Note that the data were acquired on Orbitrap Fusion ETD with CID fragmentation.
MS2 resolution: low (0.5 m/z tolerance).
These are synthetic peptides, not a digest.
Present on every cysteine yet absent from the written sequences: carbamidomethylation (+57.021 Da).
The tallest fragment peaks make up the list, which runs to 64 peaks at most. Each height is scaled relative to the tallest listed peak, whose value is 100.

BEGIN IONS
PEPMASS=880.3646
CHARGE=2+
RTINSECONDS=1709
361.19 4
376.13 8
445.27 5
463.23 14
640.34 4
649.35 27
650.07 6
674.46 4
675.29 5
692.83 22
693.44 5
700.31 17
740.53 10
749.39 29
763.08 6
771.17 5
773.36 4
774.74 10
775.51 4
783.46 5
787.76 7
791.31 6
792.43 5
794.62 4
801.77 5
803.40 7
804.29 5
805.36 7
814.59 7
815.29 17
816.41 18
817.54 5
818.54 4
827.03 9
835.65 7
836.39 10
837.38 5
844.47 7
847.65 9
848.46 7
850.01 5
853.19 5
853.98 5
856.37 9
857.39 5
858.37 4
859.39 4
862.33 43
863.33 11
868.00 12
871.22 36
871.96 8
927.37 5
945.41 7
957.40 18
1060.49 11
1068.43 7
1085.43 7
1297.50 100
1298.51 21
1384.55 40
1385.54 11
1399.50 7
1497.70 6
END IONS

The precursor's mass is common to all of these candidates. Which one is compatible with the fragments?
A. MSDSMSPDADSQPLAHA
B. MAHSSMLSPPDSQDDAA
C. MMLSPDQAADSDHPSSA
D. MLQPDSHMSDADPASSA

Answer: C
b and y ion matches: 3 for A, 3 for B, 21 for C and 3 for D.

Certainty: firm, 99%
Annotated peaks: 361.19 [y4]; 700.31 [y7]; 815.29 [y8]; 957.40 [y10]; 1085.43 [y11]; 1297.50 [y13]; 649.35 [y13^2]; 1384.55 [y14]; 692.83 [y14^2]; 1497.70 [y15]; 749.39 [y15^2]; 376.13 [b3]; 463.23 [b4]; 675.29 [b6]; 803.40 [b7]; 945.41 [b9]; 1060.49 [b10]; 1399.50 [b13]; 1068.43 [y11-17]; 445.27 [b4-18]; 856.37 [b8-18]; 927.37 [b9-18]; 827.03 [b16-18^2]; 740.53 [y15-18^2 or b14-17^2]; 871.22 [parent-18^2]; 1298.51 [y13 iso1]; 1385.54 [y14 iso1]